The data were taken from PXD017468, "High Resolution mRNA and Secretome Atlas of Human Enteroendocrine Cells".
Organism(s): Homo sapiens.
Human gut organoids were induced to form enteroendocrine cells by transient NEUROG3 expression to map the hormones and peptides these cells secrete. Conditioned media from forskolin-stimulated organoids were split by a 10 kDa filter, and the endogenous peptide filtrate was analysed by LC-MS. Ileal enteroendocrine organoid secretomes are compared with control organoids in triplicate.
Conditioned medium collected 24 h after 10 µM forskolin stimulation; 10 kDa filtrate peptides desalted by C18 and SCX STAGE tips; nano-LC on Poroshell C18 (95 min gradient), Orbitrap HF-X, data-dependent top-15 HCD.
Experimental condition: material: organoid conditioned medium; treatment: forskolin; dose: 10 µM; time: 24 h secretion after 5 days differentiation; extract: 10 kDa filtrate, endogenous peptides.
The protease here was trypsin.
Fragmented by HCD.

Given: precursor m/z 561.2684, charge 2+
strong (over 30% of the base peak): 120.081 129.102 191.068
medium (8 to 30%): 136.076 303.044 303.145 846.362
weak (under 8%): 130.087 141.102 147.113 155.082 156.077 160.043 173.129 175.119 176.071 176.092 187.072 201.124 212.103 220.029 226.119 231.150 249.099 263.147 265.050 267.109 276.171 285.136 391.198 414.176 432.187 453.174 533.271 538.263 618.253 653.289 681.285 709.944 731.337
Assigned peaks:
- 303.15: y2+ +HF
- 432.19: y3+ +E
- 618.25: y5+ +GE
- 731.34: y6+ +L
- 846.36: y7+ +D
- 276.17: b2+ +FK
- 391.20: b3+ +D
- 285.14: y2-H2O+
- 414.18: y3-H2O+
- 453.17: int(GEEH)
- 120.08: F immonium
Candidates:
- FKDLGEEHF - 99%
PTMs: none
Theoretical neutral mass: 1120.5189 Da
Precursor error: +3.0 ppm
Bonds covered: 5 of 8
Measured neutral mass: 1120.522 Da
Termini: one end was not made by the enzyme
Order not fixed by the main ion series: F1-K2, G5-E6, H8-F9